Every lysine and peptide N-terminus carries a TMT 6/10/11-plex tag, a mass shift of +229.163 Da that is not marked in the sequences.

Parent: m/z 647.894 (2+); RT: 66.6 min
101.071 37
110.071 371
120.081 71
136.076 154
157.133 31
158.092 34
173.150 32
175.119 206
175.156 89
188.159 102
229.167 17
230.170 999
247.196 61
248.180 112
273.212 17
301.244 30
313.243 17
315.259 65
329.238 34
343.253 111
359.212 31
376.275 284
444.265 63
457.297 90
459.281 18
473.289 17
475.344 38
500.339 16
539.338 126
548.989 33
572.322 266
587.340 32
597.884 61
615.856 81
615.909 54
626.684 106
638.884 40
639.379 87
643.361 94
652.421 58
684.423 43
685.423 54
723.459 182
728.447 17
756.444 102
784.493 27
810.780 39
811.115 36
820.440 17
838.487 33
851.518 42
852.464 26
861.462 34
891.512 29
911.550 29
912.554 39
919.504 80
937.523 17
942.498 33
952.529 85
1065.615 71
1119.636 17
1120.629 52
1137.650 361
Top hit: LNDALYK (confidence 50%); alternatively INDALYK (confidence 50%)
Measured neutral mass: 1293.773 Da
Explained peaks for the leading candidate: 136.076 = immonium Y, 230.170 = cleaved tag, 315.259 = a1, 343.253 = b1, 376.275 = y1, 457.297 = b2, 539.338 = y2, 572.322 = b3, 638.884 = precursor-H2O^2, 639.379 = precursor-NH3^2, 643.361 = b4, 652.421 = y3, 723.459 = y4, 728.447 = a5, 756.444 = b5, 838.487 = y5, 891.512 = a6, 919.504 = b6, 952.529 = y6

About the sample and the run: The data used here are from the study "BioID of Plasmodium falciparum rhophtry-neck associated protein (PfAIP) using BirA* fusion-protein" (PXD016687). Species of origin: Plasmodium falciparum. The protease here was trypsin.